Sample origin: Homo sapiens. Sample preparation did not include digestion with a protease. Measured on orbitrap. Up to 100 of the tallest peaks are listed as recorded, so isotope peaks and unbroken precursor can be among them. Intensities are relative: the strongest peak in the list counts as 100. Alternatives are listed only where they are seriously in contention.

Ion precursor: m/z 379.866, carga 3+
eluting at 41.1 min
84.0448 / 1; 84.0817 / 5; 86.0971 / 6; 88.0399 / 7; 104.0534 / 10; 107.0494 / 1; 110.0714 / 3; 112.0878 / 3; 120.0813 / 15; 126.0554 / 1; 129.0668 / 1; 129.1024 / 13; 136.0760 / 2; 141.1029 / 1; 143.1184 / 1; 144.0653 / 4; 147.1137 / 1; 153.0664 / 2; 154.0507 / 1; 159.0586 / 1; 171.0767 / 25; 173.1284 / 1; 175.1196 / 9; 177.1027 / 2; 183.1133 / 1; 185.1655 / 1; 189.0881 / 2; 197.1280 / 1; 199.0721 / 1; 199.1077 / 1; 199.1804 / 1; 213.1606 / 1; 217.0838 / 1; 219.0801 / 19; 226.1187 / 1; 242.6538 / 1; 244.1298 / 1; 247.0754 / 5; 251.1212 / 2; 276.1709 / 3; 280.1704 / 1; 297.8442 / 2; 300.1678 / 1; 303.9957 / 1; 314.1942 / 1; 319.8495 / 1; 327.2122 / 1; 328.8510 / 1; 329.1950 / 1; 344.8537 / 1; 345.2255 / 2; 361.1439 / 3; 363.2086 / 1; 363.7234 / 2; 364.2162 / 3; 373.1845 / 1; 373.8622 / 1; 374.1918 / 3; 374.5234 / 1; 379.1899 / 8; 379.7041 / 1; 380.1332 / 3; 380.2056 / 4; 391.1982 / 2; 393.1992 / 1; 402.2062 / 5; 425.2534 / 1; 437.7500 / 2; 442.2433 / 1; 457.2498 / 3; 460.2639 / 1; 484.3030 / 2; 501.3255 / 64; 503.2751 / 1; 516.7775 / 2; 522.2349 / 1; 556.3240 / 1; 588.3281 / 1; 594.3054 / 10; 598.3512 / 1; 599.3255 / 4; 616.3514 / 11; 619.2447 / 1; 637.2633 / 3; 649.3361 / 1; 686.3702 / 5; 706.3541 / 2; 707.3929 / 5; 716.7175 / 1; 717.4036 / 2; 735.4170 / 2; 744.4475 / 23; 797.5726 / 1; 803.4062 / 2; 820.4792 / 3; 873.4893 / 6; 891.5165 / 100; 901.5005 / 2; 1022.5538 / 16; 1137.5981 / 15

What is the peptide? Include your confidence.
DMFKDGLRR [0.99]

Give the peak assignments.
[(891.5165, "y_7"), (501.3255, "y_4"), (744.4475, "y_6"), (219.0801, "a_2"), (1022.5538, "y_8"), (120.0813, "immonium F"), (616.3514, "y_5"), (104.0534, "immonium M"), (175.1196, "y_1"), (88.0399, "a_1"), (86.0971, "immonium L/I"), (247.0754, "b_2"), (84.0817, "immonium K-NH3"), (599.3255, "y_5-NH3"), (112.0878, "immonium R-NH3"), (374.1918, "precursor-NH3³⁺"), (276.1709, "internal FK"), (364.2162, "y_6-NH3²⁺"), (637.2633, "b_5"), (391.1982, "internal FKD"), (484.3030, "y_4-NH3"), (437.7500, "y_7-NH3²⁺"), (363.7234, "y_6-H2O²⁺"), (297.8442, "y_7³⁺"), (300.1678, "y_5-NH3²⁺"), (242.6538, "y_4-NH3²⁺"), (373.8622, "precursor-H2O³⁺"), (503.2751, "y_8-NH3²⁺"), (374.5234, "precursor-NH3³⁺ 13C"), (522.2349, "b_4"), (442.2433, "internal DGLR"), (314.1942, "y_2-NH3"), (327.2122, "internal GLR"), (244.1298, "internal KD")]